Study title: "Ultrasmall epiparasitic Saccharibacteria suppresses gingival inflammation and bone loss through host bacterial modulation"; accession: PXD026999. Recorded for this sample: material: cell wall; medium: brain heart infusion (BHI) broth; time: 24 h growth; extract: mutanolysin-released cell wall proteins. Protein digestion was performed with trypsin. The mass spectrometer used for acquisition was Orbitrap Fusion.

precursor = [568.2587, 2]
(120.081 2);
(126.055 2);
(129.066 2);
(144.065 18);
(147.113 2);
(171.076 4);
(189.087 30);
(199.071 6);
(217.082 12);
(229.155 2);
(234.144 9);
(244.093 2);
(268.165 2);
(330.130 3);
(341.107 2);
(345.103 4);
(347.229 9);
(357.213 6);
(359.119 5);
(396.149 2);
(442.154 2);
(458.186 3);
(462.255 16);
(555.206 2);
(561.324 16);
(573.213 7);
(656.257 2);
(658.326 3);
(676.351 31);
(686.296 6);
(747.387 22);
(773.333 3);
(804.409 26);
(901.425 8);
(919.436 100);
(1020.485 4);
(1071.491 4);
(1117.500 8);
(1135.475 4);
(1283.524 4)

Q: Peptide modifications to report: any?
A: Yes. The peptide carries the following: deamidation on N3.

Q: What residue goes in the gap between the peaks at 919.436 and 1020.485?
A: The two peaks differ by 101.049; this matches threonine (T), residue mass 101.048.

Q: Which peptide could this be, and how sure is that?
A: DTN(deam)GADVDLSK
Match confidence: very strong
Close rivals: nothing close

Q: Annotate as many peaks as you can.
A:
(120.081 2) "none";
(126.055 2) "none";
(129.066 2) "internal GA";
(144.065 18) "none";
(147.113 2) "y1";
(171.076 4) "none";
(189.087 30) "a2";
(199.071 6) "b2-18";
(217.082 12) "b2";
(229.155 2) "none";
(234.144 9) "y2";
(244.093 2) "internal N(deam)GA";
(268.165 2) "none";
(330.130 3) "internal DVD";
(341.107 2) "none";
(345.103 4) "none";
(347.229 9) "y3";
(357.213 6) "none";
(359.119 5) "internal N(deam)GAD";
(396.149 2) "none";
(442.154 2) "b5-18";
(458.186 3) "none";
(462.255 16) "y4";
(555.206 2) "none";
(561.324 16) "y5";
(573.213 7) "none";
(656.257 2) "b7-18";
(658.326 3) "none";
(676.351 31) "y6";
(686.296 6) "none";
(747.387 22) "y7";
(773.333 3) "none";
(804.409 26) "y8";
(901.425 8) "y9-18";
(919.436 100) "y9";
(1020.485 4) "y10";
(1071.491 4) "none";
(1117.500 8) "none";
(1135.475 4) "none";
(1283.524 4) "none"

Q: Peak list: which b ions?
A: b2.

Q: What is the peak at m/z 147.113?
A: The peak at m/z 147.113 is the ion y1, which here means the last residue (K), charge 1+.

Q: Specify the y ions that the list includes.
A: y1, y2, y3, y4, y5, y6, y7, y8, y9 and y10.